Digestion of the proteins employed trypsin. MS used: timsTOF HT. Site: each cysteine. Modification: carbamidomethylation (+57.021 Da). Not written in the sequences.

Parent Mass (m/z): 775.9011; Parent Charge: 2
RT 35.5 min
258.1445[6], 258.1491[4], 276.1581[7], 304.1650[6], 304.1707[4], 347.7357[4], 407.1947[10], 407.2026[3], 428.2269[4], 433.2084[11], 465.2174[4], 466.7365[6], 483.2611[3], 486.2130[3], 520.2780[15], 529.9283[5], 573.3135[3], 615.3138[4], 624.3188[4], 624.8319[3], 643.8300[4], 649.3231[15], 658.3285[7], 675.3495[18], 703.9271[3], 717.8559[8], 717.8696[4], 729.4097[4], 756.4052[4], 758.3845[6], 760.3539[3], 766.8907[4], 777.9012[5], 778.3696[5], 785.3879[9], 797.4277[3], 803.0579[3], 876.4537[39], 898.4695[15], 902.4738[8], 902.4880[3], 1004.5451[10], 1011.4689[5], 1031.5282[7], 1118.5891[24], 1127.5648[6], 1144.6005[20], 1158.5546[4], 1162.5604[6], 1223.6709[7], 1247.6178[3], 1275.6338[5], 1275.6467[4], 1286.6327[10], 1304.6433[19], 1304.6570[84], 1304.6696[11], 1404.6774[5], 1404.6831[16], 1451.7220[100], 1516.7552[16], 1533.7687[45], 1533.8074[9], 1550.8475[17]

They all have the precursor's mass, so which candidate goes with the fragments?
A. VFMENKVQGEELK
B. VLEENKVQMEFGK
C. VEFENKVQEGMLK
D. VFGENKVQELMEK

D = VFGENKVQELMEK. Ion types: b and y; matched: 4 for A, 2 for B, 2 for C and 19 for D.

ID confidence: almost certain
Interpreted peaks:
| m/z | ion |
|---|---|
| 258.1445 | y2-H2O |
| 276.1581 | y2 |
| 304.1650 | b3 |
| 407.1947 | y3 |
| 433.2084 | b4 |
| 520.2780 | y4 |
| 615.3138 | y10-H2O^2 |
| 624.3188 | y10^2 |
| 643.8300 | y11-H2O^2 |
| 649.3231 | y5 |
| 658.3285 | b6-NH3 |
| 675.3495 | b6 |
| 717.8559 | y12-NH3^2 |
| 756.4052 | b7-H2O |
| 760.3539 | y6-NH3 |
| 766.8907 | prec-H2O^2 |
| 876.4537 | y7 |
| 902.4738 | b8 |
| 1004.5451 | y8 |
| 1031.5282 | b9 |
| 1118.5891 | y9 |
| 1127.5648 | b10-NH3 |
| 1144.6005 | b10 |
| 1247.6178 | y10 |
| 1275.6338 | b11 |
| 1286.6327 | y11-H2O |
| 1304.6570 | y11 |
| 1404.6831 | b12 |
| 1451.7220 | y12 |